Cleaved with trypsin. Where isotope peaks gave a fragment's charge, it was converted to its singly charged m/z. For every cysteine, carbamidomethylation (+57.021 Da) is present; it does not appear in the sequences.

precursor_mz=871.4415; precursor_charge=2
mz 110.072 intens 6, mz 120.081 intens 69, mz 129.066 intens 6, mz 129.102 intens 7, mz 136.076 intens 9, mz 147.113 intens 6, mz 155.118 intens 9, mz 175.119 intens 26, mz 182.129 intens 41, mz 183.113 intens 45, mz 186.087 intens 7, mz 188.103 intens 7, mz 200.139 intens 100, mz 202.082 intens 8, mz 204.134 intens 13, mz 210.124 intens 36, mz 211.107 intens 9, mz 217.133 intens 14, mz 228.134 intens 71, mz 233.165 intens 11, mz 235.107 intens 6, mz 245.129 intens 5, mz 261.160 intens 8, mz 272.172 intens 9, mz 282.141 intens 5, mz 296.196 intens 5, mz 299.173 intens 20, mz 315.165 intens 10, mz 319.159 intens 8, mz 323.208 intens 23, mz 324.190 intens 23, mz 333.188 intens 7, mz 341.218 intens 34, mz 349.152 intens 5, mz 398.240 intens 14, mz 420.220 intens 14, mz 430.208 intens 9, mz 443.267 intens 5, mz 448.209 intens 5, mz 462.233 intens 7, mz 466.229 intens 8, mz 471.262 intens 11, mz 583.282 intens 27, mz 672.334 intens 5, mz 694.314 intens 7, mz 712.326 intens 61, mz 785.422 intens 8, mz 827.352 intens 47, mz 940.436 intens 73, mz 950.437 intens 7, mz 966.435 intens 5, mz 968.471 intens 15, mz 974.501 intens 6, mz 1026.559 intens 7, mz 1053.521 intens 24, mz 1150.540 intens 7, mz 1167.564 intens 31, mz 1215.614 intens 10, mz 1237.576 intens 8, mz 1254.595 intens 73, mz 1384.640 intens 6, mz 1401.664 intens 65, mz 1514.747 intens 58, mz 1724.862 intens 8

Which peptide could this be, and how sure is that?
QVLFSNIIDEYSSAR (99%)

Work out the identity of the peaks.
200.139 → a2
940.436 → y8
1254.595 → y11
228.134 → b2
120.081 → imm(F)
1401.664 → y12
712.326 → y6
1514.747 → y13
827.352 → y7
210.124 → b2-H2O
341.218 → b3
1167.564 → y10
583.282 → y5
175.119 → y1
1053.521 → y9
323.208 → b3-H2O
324.190 → b3-NH3
420.220 → y4
233.165 → int(LF-CO)
471.262 → b4-NH3
315.165 → int(SNI)
136.076 → imm(Y)
211.107 → b2-NH3
785.422 → b7-NH3
261.160 → int(LF)
1237.576 → y11-NH3
202.082 → int(SN)
694.314 → y6-H2O
462.233 → int(LFSN)
1150.540 → y10-NH3
333.188 → y3
235.107 → int(FS)
1384.640 → y12-NH3
672.334 → b6-NH3
349.152 → int(FSN)

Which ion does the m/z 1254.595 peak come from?
It is y11 at m/z 1254.595: the last 11 residues (SNIIDEYSSAR), charge 1+.

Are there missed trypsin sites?
No missed sites.

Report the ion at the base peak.
What appears at m/z 200.139 is a2, namely the first 2 residues (QV), charge 1+, minus CO.